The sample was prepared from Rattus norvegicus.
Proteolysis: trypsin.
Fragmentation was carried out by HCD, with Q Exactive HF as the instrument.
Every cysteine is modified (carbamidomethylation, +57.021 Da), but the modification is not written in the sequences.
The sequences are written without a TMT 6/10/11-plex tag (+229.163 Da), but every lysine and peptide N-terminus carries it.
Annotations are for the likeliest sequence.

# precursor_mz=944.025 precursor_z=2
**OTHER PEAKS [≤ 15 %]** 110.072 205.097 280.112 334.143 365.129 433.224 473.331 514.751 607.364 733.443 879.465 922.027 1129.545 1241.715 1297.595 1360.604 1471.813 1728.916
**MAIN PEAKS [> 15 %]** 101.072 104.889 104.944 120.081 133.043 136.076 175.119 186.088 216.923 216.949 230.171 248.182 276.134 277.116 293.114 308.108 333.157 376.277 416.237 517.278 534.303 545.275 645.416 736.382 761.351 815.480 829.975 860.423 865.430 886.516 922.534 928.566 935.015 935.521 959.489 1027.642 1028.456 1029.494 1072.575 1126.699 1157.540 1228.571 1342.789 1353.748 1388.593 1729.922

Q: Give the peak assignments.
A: 175.119 (y(1)) | 534.303 (y(4)) | 815.480 (y(7)) | 928.566 (y(8)) | 1027.642 (y(9)) | 1126.699 (y(10)) | 1241.715 (y(11)) | 1342.789 (y(12)) | 1471.813 (y(13)) | 416.237 (b(2)) | 545.275 (b(3)) | 761.351 (b(5)) | 860.423 (b(6)) | 959.489 (b(7)) | 1072.575 (b(8)) | 1353.748 (b(11)) | 517.278 (a(3)) | 935.015 (precursor-H2O^2) | 935.521 (precursor-NH3^2) | 136.076 (immonium Y) | 230.171 (cleaved tag)

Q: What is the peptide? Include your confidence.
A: GEETDVVLPLAPYVR
Match probability: 0.99

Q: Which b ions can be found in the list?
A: b2, b3, b5, b6, b7, b8 and b11.

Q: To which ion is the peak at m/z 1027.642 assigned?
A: The ion observed at m/z 1027.642 is y(9). It represents the last 9 residues (VLPLAPYVR), charge 1+.

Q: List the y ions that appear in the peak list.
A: y1, y4, y7, y8, y9, y10, y11, y12 and y13.

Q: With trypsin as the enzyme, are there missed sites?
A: The peptide contains none.